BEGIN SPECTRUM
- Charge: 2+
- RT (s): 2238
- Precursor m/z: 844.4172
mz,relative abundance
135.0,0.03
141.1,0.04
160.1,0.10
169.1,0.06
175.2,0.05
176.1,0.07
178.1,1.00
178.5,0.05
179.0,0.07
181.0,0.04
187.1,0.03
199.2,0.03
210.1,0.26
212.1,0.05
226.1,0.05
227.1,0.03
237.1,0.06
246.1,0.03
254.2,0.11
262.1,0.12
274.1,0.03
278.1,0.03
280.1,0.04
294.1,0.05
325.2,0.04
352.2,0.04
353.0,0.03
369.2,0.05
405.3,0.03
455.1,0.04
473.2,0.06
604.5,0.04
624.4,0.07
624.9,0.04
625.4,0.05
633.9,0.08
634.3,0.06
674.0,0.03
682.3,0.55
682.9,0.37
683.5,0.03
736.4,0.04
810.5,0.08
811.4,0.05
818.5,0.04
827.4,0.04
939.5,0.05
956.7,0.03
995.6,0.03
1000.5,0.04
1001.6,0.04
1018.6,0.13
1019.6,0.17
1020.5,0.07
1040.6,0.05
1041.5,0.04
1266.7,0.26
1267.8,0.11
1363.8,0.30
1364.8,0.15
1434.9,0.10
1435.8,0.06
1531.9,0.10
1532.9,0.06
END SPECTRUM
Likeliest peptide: [+57.0215]-VPAPPETEGESPAPPR
P(correct): 85%
Molecular formula: C73H114N20O26
Mass error: -0.9 ppm
Intensity explained: 40%
Bond coverage: 10 of 15
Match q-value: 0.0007
Observed mass: 1686.820 Da
Order not fixed by the main ion series: P5-E6, G9-E10, S11-A13
Fragment annotation:
ion	m/z
y1 +R	175.2
y3 +PP	369.2
y6 +SPA	624.4
y8 +GE	810.5
y9 +E	939.5
y10 +T	1040.6
y12 +PE	1266.7
y12++	633.9
y13 +P	1363.8
y13++	682.3
y14 +A	1434.9
y15 +P	1531.9
b2 +[+57.0215]-VP	254.2
b3 +A	325.2
y7-NH3	736.4
a2	226.1
y8 iso1	811.4
y10 iso1	1041.5
y12 iso1	1267.8
y13 iso1	1364.8
y14 iso1	1435.8
y15 iso1	1532.9

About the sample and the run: The digest was prepared with trypsin. The technique used to fragment the peptides was HCD. Fragment m/z values are accurate only to about 0.5.